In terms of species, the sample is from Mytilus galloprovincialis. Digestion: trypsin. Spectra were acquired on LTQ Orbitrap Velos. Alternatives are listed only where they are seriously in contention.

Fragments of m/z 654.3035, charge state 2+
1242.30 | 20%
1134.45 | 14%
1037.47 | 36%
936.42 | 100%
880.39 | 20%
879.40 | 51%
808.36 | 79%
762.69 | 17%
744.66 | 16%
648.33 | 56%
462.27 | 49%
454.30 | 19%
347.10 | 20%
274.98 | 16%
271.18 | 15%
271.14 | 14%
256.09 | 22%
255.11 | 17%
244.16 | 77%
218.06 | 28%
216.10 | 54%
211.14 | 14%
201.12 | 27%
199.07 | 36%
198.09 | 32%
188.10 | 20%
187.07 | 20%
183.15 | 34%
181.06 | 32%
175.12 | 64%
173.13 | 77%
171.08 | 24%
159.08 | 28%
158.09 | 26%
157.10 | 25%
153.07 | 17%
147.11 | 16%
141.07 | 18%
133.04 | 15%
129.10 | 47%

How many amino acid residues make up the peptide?
Residue count: 13.

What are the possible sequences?
  GVNTGAC[+57.0215]GESSLR: 99%

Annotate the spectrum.
129.10 a2
133.04 imm. C(cam)
141.07 int TG-H2O
157.10 b2
158.09 y1-NH3
159.08 int TG
173.13 int SL-CO
175.12 y1
187.07 int GE
188.10 int NT-CO
198.09 int NT-H2O
201.12 int SL
216.10 int NT
218.06 int C[+57.0215]G
271.14 b3
271.18 y2-NH3
347.10 int C[+57.0215]GE
462.27 y4
648.33 y6
808.36 y7
879.40 y8
936.42 y9
1037.47 y10

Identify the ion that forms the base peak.
m/z 936.42 is y9: the last 9 residues (GACGESSLR), charge 1+.

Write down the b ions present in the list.
b2 and b3.

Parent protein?
4-aminobutyrate aminotransferase / (S)-3-amino-2-methylpropionate transaminase (MGAL_10B008661, A0A8B6H143), residues 215 to 227.

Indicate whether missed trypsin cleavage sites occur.
No, none.